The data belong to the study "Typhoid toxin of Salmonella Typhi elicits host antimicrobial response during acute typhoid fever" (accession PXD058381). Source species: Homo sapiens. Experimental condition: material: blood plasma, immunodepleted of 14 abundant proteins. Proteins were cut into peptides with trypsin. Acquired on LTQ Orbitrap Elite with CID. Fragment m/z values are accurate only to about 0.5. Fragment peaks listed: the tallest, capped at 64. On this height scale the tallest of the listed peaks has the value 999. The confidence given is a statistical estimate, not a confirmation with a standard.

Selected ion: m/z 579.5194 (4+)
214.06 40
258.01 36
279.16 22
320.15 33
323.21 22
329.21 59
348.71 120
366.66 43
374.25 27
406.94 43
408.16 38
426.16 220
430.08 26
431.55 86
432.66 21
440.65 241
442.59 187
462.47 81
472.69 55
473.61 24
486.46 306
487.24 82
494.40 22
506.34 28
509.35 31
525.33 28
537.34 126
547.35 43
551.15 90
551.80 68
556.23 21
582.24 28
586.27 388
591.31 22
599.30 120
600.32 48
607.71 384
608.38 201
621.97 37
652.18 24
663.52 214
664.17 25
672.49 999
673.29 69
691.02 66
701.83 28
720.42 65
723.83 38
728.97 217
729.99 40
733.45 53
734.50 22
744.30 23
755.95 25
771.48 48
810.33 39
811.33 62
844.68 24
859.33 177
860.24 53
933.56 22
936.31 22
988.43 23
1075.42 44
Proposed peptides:
- KC[+57.0215]YFPYLENGYNQN[+0.9840]YGRK | very low
- KC[+57.0215]YFPYLEN[+0.9840]GYNQNYGRK | very low
- KC[+57.0215]YFPYLENGYN[+0.9840]QNYGRK | very low
- KC[+57.0215]YFPYLENGYNQ[+0.9840]NYGRK | very low
The site of the modification is ambiguous.
Peak identities, assuming the first:
214.06 40 none
258.01 36 none
279.16 22 none
320.15 33 none
323.21 22 none
329.21 59 none
348.71 120 b5++
366.66 43 none
374.25 27 none
406.94 43 none
408.16 38 none
426.16 220 none
430.08 26 none
431.55 86 none
432.66 21 none
440.65 241 y7++
442.59 187 none
462.47 81 none
472.69 55 none
473.61 24 none
486.46 306 y12+++
487.24 82 none
494.40 22 none
506.34 28 none
509.35 31 none
525.33 28 none
537.34 126 none
547.35 43 none
551.15 90 y9++ or b8++
551.80 68 none
556.23 21 none
582.24 28 b4-NH3+
586.27 388 none
591.31 22 none
599.30 120 b4+
600.32 48 b4+ M+1
607.71 384 y10++
608.38 201 none
621.97 37 none
652.18 24 none
663.52 214 y11-H2O++
664.17 25 none
672.49 999 y11++
673.29 69 none
691.02 66 none
701.83 28 none
720.42 65 none
723.83 38 none
728.97 217 y12++
729.99 40 none
733.45 53 none
734.50 22 none
744.30 23 none
755.95 25 none
771.48 48 none
810.33 39 y13++
811.33 62 none
844.68 24 none
859.33 177 b6+
860.24 53 b6+ M+1
933.56 22 none
936.31 22 none
988.43 23 none
1075.42 44 none